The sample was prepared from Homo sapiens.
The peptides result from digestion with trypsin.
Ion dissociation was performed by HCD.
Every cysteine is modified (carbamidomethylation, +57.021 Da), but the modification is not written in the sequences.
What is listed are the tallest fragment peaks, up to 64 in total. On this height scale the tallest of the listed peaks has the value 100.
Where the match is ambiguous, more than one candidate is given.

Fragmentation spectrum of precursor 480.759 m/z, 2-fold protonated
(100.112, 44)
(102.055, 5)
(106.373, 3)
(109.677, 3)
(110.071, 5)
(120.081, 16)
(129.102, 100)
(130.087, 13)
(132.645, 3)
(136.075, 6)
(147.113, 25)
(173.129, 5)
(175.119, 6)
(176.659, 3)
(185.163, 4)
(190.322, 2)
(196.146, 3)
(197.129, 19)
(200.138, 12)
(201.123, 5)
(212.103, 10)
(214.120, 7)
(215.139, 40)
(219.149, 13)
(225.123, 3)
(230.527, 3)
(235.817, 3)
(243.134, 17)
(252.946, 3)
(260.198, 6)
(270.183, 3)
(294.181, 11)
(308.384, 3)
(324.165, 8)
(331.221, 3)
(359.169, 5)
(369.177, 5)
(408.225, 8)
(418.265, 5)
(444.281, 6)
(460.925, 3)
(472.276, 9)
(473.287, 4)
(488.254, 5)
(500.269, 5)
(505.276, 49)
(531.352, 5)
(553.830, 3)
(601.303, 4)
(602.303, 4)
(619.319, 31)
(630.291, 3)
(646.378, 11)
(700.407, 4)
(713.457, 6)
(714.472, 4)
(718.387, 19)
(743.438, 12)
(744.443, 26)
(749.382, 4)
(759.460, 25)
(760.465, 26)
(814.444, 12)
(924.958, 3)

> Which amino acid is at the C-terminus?
K (lysine).

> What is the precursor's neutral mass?
Take the m/z, subtract 1.00728, multiply what remains by 2, and you get 959.503 Da.

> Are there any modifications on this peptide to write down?
None to report.

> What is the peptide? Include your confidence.
ELVNPNFK
How sure: confident, 99%
Lower-ranked matches: -

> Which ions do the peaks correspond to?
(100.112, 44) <unassigned>
(102.055, 5) <a1+>
(106.373, 3) <unassigned>
(109.677, 3) <unassigned>
(110.071, 5) <unassigned>
(120.081, 16) <imm(F)>
(129.102, 100) <y1-H2O+>
(130.087, 13) <y1-NH3+>
(132.645, 3) <unassigned>
(136.075, 6) <unassigned>
(147.113, 25) <y1+>
(173.129, 5) <unassigned>
(175.119, 6) <unassigned>
(176.659, 3) <unassigned>
(185.163, 4) <unassigned>
(190.322, 2) <unassigned>
(196.146, 3) <unassigned>
(197.129, 19) <unassigned>
(200.138, 12) <unassigned>
(201.123, 5) <unassigned>
(212.103, 10) <unassigned>
(214.120, 7) <unassigned>
(215.139, 40) <a2+>
(219.149, 13) <unassigned>
(225.123, 3) <b2-H2O+>
(230.527, 3) <unassigned>
(235.817, 3) <unassigned>
(243.134, 17) <b2+>
(252.946, 3) <unassigned>
(260.198, 6) <unassigned>
(270.183, 3) <unassigned>
(294.181, 11) <y2+>
(308.384, 3) <unassigned>
(324.165, 8) <unassigned>
(331.221, 3) <unassigned>
(359.169, 5) <internal-PNF>
(369.177, 5) <unassigned>
(408.225, 8) <y3+>
(418.265, 5) <unassigned>
(444.281, 6) <unassigned>
(460.925, 3) <unassigned>
(472.276, 9) <unassigned>
(473.287, 4) <unassigned>
(488.254, 5) <y4-NH3+>
(500.269, 5) <unassigned>
(505.276, 49) <y4+>
(531.352, 5) <unassigned>
(553.830, 3) <unassigned>
(601.303, 4) <unassigned>
(602.303, 4) <unassigned>
(619.319, 31) <y5+>
(630.291, 3) <unassigned>
(646.378, 11) <unassigned>
(700.407, 4) <unassigned>
(713.457, 6) <unassigned>
(714.472, 4) <unassigned>
(718.387, 19) <y6+>
(743.438, 12) <unassigned>
(744.443, 26) <unassigned>
(749.382, 4) <unassigned>
(759.460, 25) <unassigned>
(760.465, 26) <unassigned>
(814.444, 12) <y7-NH3+>
(924.958, 3) <unassigned>

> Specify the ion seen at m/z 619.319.
The ion y5+ accounts for m/z 619.319: the last 5 residues (NPNFK), charge 1+.